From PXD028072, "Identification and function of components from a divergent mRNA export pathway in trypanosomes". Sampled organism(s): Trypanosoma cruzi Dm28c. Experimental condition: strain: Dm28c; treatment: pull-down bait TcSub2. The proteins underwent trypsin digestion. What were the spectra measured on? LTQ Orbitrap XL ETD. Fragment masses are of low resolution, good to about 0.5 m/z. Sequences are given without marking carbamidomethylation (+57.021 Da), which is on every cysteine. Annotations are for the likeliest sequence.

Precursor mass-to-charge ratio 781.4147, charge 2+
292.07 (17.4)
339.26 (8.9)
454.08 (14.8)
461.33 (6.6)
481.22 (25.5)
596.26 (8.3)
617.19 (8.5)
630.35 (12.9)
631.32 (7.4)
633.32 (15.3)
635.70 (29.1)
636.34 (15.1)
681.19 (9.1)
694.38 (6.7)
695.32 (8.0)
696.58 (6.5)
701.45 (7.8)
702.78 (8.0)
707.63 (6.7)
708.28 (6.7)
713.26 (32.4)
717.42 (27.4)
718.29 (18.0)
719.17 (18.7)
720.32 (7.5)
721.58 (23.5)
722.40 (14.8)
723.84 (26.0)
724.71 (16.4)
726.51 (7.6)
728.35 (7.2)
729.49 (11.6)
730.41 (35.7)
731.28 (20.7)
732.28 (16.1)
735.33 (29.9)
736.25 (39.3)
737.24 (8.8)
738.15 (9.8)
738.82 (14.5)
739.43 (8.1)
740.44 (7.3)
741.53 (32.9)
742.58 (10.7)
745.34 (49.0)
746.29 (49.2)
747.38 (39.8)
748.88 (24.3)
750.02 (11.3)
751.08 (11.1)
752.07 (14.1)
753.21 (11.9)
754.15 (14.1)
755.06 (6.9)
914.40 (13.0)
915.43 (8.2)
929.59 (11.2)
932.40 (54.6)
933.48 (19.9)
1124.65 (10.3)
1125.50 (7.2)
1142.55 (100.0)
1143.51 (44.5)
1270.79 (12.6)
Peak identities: 461.33 is y4; 633.32 is y6 +GD; 932.40 is y9 +PSD; 1142.55 is y11 +PI; 1270.79 is y12 +K; 292.07 is b2 +YQ; 630.35 is b5 +KPI; 708.28 is b13(2+); 914.40 is y9-H2O; 933.48 is y9 isotope; 1143.51 is y11 isotope
Likeliest peptide: YQKPIPSDGDKVSK (0.99)
PTMs: none
Formula: C69H112N18O23
Calculated monoisotopic mass: 1560.8148 Da
Precursor error: +0.0 ppm
Share of listed intensity explained: 26%
Cleavages seen: 6 of 13
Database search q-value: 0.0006
Protein's organism: Trypanosoma cruzi
Observed mass: 1560.815 Da
Stretches of unproven order: Y1-Q2, P4-I5, P6-D8, G9-D10, K11-S13